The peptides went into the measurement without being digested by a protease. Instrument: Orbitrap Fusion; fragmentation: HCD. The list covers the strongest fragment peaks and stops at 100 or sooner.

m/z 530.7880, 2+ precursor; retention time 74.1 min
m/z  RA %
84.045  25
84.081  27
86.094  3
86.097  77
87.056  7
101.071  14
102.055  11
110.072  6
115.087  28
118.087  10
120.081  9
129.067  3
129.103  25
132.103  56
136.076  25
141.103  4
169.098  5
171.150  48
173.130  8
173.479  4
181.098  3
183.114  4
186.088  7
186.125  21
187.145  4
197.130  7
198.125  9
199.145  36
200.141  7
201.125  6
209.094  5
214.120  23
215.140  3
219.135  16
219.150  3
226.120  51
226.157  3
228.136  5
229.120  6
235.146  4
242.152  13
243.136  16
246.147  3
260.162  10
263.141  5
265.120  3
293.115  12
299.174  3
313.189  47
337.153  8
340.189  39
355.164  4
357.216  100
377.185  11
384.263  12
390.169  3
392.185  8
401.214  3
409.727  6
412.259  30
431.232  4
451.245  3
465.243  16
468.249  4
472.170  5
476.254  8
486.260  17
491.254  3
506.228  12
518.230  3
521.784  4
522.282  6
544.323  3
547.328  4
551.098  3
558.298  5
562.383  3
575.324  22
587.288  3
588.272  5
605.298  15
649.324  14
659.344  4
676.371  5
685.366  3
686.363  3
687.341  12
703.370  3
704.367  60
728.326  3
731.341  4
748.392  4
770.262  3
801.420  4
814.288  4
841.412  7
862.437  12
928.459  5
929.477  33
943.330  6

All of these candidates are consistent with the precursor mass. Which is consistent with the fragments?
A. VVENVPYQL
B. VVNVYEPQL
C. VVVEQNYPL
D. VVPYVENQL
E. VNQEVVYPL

B fits best. Count of matched b and y ions: 6 for A, 14 for B, 4 for C, 6 for D and 3 for E.

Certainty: high
Peak annotations: [(84.045, "imm E-H2O"), (86.097, "imm L/I"), (87.056, "imm N"), (101.071, "imm Q"), (102.055, "imm E"), (132.103, "y(1)+"), (136.076, "imm Y"), (171.150, "a(2)+"), (186.125, "internal VN-CO"), (198.125, "internal PQ-CO"), (199.145, "b(2)+"), (214.120, "internal VN"), (226.120, "internal PQ"), (235.146, "internal VY-CO"), (242.152, "y(2)-H2O+"), (243.136, "y(2)-NH3+"), (260.162, "y(2)+"), (263.141, "internal VY"), (265.120, "internal YE-CO"), (293.115, "internal YE"), (313.189, "b(3)+"), (337.153, "internal EPQ-H2O"), (340.189, "y(3)-NH3+"), (355.164, "internal EPQ"), (357.216, "y(3)+"), (377.185, "internal NVY"), (384.263, "a(4)+"), (390.169, "internal YEP"), (392.185, "internal VYE"), (412.259, "b(4)+"), (468.249, "y(4)-H2O+"), (476.254, "internal VNVY"), (486.260, "y(4)+"), (506.228, "internal NVYE"), (518.230, "internal YEPQ"), (521.784, "p-H2O++"), (522.282, "p-NH3++"), (547.328, "a(5)+"), (558.298, "b(5)-NH3+"), (575.324, "b(5)+"), (649.324, "y(5)+"), (676.371, "a(6)+"), (686.363, "b(6)-H2O+"), (687.341, "b(6)-NH3+"), (704.367, "b(6)+"), (748.392, "y(6)+"), (801.420, "b(7)+"), (862.437, "y(7)+"), (929.477, "b(8)+")]